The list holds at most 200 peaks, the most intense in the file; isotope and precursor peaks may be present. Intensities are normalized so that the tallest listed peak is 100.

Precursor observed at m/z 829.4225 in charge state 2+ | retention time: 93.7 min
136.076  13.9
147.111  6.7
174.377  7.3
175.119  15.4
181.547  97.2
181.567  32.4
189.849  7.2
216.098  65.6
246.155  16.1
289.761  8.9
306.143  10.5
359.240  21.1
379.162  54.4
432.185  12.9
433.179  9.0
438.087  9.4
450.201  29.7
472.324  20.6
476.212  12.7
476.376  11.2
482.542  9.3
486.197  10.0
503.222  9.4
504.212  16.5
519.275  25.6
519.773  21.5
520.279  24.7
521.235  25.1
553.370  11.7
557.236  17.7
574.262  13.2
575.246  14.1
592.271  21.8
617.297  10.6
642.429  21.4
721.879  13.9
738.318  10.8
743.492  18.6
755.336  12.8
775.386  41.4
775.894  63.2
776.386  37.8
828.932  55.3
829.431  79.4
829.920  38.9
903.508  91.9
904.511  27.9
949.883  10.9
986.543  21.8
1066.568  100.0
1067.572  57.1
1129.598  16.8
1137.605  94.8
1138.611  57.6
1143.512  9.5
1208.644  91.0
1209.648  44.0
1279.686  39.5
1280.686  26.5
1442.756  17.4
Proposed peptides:
- TNYAAAYC(cam)TGLLLAR - 0.99
Modifications: carbamidomethylation on C8; Precursor mass error: +0.6 ppm; Intensity explained: 59%; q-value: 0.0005; From protein: Large ribosomal subunit protein uL18 (Rpl5, P47962); Protein's organism: Mus musculus; Precursor neutral mass: 1656.830 Da; Termini: one end was not made by the enzyme; Order taken from the database: T1-N2, C8-T9, G10-L11
Annotation: 136.08 is imm. Y; 175.12 is y1; 216.10 is b2; 246.16 is y2; 306.14 is YAA internal; 359.24 is y3; 379.16 is b3; 432.19 is b4-H2O; 450.20 is b4; 472.32 is y4; 503.22 is b5-H2O; 504.21 is b5-NH3; 521.24 is b5; 574.26 is b6-H2O; 575.25 is b6-NH3; 592.27 is b6; 642.43 is y6; 721.88 is y13^2; 738.32 is b7-NH3; 755.34 is b7; 903.51 is y8; 904.51 is y8+i; 1066.57 is y9; 1067.57 is y9+i; 1137.61 is y10; 1138.61 is y10+i; 1208.64 is y11; 1209.65 is y11+i; 1279.69 is y12; 1280.69 is y12+i; 1442.76 is y13

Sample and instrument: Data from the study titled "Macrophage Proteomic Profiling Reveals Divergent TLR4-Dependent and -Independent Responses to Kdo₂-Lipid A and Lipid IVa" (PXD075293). The sample comes from Mus musculus. Sample conditions: strain: immortalized bone-marrow-derived macrophages (iBMDM); material: cells; genotype: wild type; treatment: Pam3CSK4 priming then transfected Kdo2-lipid A (double stimulation); time: 6 h priming then 24 h transfection. enzyme=trypsin. Fragmentation by HCD; spectra measured on LTQ Orbitrap Elite.